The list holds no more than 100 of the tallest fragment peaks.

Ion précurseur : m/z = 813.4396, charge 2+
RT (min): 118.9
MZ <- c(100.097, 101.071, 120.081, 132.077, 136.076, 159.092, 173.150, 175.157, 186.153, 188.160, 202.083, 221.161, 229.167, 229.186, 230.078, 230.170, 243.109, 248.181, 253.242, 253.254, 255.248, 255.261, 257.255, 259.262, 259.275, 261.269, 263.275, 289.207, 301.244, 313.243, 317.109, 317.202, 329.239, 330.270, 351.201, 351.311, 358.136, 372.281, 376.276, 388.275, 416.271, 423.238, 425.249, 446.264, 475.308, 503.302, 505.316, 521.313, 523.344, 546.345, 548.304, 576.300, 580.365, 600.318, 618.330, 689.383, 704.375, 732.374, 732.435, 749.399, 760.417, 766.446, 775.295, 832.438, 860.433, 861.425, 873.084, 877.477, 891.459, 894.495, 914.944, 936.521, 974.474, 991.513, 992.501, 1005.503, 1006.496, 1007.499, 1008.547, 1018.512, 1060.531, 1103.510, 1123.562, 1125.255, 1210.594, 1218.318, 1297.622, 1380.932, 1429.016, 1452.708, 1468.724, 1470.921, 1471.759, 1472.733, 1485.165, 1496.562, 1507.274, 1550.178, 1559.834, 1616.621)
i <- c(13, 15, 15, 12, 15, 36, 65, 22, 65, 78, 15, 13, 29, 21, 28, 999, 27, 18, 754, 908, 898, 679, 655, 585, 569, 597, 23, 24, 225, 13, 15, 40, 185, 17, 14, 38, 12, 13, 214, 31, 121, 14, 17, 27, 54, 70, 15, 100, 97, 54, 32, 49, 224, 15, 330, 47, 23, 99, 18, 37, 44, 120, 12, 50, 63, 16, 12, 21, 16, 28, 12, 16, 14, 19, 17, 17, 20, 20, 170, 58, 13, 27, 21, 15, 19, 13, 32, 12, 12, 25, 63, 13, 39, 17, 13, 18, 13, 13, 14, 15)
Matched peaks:
230.17 → intact tag
618.33 → b4
301.24 → a1
580.37 → y3
376.28 → y1
329.24 → b1
1008.55 → y6
416.27 → b2
766.45 → y4
732.37 → b5
523.34 → y2
503.30 → b3
860.43 → b6
475.31 → a3
832.44 → a6
159.09 → immonium W
388.28 → a2
704.38 → a5
877.48 → y5-NH3
991.51 → y6-NH3
317.11 → int(SN(+0.98)N)
101.07 → immonium Q
120.08 → immonium F
600.32 → b4-H2O
358.14 → int(N(+0.98)NQ)
Sequences that fit:
- (+229.16)-VSSN(+0.98)NQWGFK(+229.16)	very high, 99%
Modified residues: a TMT 6/10/11-plex tag on the N-terminus, deamidation on N4 and a TMT 6/10/11-plex tag on K10; Formula: C68[13C]8H114N16[15N]2O21; Calculated mass: 1624.8615 Da; Mass error: +1.9 ppm; Backbone bonds with an ion: 9 of 9; Source protein: Uncharacterized protein (MGAL_10B034270, A0A8B6H837); Position in protein: 77-86; Species: Mytilus galloprovincialis; Stretches of unproven order: none

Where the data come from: Sample: Mytilus galloprovincialis. The sample: material: oocytes; multiplexed conditions: seawater control, DMSO 1.5 M, ethylene glycol 1.5 M, each cryoprotectant with flash freezing or monitored slow freezing; fraction: 6. Proteins were cut into peptides with trypsin. Data were collected on LTQ Orbitrap Elite.